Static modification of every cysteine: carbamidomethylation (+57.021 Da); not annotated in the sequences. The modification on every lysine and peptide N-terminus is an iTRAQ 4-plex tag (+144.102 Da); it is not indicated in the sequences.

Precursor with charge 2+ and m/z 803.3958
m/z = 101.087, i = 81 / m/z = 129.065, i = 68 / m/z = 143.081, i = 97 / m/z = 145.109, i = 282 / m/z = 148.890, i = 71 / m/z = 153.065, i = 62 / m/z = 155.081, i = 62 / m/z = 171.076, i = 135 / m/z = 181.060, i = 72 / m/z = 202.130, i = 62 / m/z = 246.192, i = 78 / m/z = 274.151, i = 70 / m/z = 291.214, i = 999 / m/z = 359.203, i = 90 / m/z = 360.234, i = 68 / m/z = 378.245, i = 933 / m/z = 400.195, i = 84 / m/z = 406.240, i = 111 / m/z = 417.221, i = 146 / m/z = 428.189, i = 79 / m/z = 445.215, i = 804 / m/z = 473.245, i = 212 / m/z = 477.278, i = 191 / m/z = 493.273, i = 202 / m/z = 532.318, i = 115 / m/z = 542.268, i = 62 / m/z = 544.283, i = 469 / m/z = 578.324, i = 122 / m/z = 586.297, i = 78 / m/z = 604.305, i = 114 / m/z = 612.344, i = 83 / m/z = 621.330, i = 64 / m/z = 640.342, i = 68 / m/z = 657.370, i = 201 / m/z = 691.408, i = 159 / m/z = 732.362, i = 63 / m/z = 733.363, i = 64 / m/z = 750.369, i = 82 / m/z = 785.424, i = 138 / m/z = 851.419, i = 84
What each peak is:
291.214: y1
406.240: y2
477.278: y3
578.324: y4
691.408: y5
274.151: b1
445.215: b3
542.268: b4
428.189: b3-NH3
417.221: a3
145.109: intact tag
Top hit: EGNPEEDLTADK
Confidence: 99%
Other candidates: none found
PTMs: only the fixed ones; Molecular formula: C61[13C]6H108N16[15N]2O27; Calculated monoisotopic mass: 1604.7773 Da; Precursor error: -0.2 ppm; Matched intensity: 43%; Bonds covered: 8 of 11; Taxon: Homo sapiens; Order not fixed by the main ion series: G2-N3, E5-D7

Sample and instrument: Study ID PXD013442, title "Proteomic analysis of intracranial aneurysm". Source species: Homo sapiens. Conditions of this sample: material: brain vessel tissue; groups in itraq mix: control and three intracranial aneurysm subgroups (pooled). Protease for the digest: trypsin. Peptides were fragmented with HCD and the spectra were recorded on LTQ Orbitrap.